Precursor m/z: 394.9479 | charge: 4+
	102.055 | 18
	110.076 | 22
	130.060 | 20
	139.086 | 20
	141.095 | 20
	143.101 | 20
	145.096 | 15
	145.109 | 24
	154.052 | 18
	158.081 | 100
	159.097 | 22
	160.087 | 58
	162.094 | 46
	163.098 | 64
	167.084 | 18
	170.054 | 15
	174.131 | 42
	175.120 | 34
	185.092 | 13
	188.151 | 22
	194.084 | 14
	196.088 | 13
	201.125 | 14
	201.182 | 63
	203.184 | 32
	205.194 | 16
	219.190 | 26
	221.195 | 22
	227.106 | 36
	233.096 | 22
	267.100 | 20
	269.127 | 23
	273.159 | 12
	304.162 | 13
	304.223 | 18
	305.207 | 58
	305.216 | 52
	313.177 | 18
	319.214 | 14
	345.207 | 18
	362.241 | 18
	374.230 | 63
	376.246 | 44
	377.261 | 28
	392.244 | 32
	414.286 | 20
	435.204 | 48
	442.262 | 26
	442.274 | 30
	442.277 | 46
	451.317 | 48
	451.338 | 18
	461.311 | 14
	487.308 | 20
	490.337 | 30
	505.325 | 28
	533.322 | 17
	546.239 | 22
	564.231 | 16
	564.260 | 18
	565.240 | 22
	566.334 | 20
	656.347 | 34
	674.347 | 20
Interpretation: [iTRAQ8plex]-HMTEPLEMER
Conf.: 90%
Mods: an iTRAQ 8-plex tag on the N-terminus | Chemical formula: C59[13C]7H109N18[15N]O21S2 | Source protein: superoxide dismutase (CYGB, A0ABI7YZ98) | Precursor neutral mass: 1575.762 Da | Order not fixed by the main ion series: M2-E7
Annotated peaks: 175.120 (y1), 304.162 (y2), 435.204 (y3), 442.274 (b1), 546.239 (y4-H2O), 656.347 (b3-H2O), 102.055 (E immonium), 305.216 (whole tag)

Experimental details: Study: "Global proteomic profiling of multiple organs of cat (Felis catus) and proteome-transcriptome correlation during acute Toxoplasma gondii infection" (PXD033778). The sample was prepared from Felis catus. The proteins underwent trypsin digestion. What were the spectra measured on? TripleTOF 5600.